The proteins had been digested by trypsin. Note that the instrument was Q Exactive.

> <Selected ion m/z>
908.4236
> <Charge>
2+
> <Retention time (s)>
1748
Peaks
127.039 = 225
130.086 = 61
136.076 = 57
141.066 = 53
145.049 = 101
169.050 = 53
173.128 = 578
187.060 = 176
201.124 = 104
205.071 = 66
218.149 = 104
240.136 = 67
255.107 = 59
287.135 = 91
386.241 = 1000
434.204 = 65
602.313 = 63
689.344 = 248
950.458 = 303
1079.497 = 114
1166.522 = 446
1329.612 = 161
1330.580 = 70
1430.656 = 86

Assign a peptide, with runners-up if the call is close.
{"SIGGATYSEGGFSSEPAAK": "99%"}

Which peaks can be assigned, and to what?
130.086 (y1-NH3), 136.076 (Imm-Y), 173.128 (a2), 201.124 (b2), 218.149 (y2), 240.136 (b3-H2O), 287.135 (int(GGAT)), 386.241 (y4), 602.313 (y6), 689.344 (y7), 950.458 (y10), 1079.497 (y11), 1166.522 (y12), 1329.612 (y13), 1430.656 (y14)

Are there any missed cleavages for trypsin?
The peptide contains none.

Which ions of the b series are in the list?
b2.